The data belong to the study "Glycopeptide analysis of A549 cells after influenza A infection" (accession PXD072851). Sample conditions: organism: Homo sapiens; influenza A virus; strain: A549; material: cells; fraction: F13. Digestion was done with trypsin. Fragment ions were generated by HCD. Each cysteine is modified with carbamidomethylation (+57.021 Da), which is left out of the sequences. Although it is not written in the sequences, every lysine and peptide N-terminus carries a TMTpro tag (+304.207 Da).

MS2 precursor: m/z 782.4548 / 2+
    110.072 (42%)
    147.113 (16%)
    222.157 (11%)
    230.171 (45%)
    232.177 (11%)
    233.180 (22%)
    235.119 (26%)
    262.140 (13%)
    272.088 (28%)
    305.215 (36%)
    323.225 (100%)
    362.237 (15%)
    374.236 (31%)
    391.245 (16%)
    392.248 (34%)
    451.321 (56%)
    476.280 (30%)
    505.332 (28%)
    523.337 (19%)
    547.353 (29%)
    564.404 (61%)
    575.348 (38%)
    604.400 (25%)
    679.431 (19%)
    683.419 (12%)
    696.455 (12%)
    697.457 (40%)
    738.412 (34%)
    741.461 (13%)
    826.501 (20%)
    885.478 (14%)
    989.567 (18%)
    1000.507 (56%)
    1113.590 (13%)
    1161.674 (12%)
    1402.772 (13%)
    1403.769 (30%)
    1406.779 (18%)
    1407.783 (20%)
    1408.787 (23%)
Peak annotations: y1 +K at 451.321; y2 +L at 564.404; y3 +D at 679.431; y4 +F at 826.501; y5 +Y at 989.567; b1 +G at 362.237; b2 +N at 476.280; b3 +V at 575.348; b4 +Y at 738.412; b5 +F at 885.478; b6 +D at 1000.507; b7 +L at 1113.590; a3 at 547.353; tag ion at 305.215
Best match: GNVYFDLK [secure]
Mods: only the fixed ones; Elemental formula: C61[13C]14H116N12[15N]4O19; Calculated monoisotopic mass: 1562.8954 Da; Precursor error: -0.2 ppm; Intensity explained: 40%; Bond coverage: 7 of 7; Source protein: Probable cysteine--tRNA ligase, mitochondrial (CARS2, Q9HA77); Species: Homo sapiens; Measured neutral mass: 1562.895 Da; Order not shown by the fragments: none